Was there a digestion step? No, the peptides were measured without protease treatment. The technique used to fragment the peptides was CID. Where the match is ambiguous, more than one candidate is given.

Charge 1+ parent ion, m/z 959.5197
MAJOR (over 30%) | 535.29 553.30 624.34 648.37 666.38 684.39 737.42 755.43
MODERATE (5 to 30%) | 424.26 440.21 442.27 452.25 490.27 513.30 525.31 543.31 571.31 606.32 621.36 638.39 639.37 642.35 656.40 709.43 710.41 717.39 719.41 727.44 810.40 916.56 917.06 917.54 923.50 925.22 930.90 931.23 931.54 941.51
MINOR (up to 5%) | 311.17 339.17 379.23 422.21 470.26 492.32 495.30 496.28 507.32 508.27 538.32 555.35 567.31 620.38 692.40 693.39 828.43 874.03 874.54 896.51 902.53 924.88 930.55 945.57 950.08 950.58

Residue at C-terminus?
The residue is tryptophan (W).

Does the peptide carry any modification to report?
None.

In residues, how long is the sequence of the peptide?
The peptide has 9 residues.

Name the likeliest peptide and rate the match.
EIGGITIAW, very high, 99%

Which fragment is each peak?
490.27 [y(4)], 717.39 [y(7)], 470.26 [b(5)], 571.31 [b(6)], 684.39 [b(7)], 755.43 [b(8)], 339.17 [b(4)-H2O], 452.25 [b(5)-H2O], 553.30 [b(6)-H2O], 666.38 [b(7)-H2O], 737.42 [b(8)-H2O], 442.27 [a(5)], 543.31 [a(6)], 656.40 [a(7)], 941.51 [precursor-H2O]

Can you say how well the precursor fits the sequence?
theoretical_mz=959.5197; error=0.0 ppm.